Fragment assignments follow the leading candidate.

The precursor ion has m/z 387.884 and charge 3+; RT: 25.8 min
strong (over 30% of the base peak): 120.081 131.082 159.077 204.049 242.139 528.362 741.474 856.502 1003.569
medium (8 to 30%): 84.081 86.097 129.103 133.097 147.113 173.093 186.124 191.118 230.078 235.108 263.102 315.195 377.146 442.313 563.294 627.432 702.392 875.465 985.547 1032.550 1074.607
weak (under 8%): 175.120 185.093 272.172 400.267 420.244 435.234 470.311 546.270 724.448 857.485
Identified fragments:
147.113: y1
528.362: y4
627.432: y5
741.474: y6
856.502: y7
1003.569: y8
1074.607: y9
159.077: b2
129.103: y1-H2O
724.448: y6-NH3
420.244: y7-NH3²⁺
131.082: a2
230.078: internal DN
235.108: internal FD-CO
263.102: internal FD
377.146: internal FDN
84.081: imm(K-NH3)
120.081: imm(F)
Proposed peptide: SAFDNVPRKK [confident, 99%]
Modified residues: none; Molecular formula: C51H84N16O15; Calculated mass: 1160.6302 Da; Share of listed intensity explained: 68%; Bonds covered: 7 of 9; Species: Homo sapiens

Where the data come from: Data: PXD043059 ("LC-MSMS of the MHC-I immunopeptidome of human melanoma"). organism=Homo sapiens. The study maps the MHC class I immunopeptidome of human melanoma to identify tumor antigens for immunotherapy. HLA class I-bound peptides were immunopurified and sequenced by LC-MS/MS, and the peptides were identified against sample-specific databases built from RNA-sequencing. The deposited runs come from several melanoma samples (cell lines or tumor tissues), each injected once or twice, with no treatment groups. These peptides were analyzed without prior protease digestion. MS instrument: orbitrap.